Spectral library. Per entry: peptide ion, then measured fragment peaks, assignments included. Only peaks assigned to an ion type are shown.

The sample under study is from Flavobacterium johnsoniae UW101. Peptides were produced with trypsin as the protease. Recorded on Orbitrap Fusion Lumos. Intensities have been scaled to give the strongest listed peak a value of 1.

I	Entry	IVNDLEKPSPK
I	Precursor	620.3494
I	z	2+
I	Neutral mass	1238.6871
mz, norm. int., ion
129.102, 0.461, y1-H2O
147.112, 0.133, y1
185.164, 0.923, a2
213.159, 0.331, b2
244.165, 0.187, y2
331.197, 0.113, y3
343.161, 0.110, internal NDL
428.250, 0.385, y4
514.274, 0.394, y9++
556.342, 0.234, y5
563.808, 0.349, y10++
685.386, 0.212, y6
798.469, 0.295, y7
913.499, 0.201, y8
1027.537, 1.000, y9
ID confidence: 0.99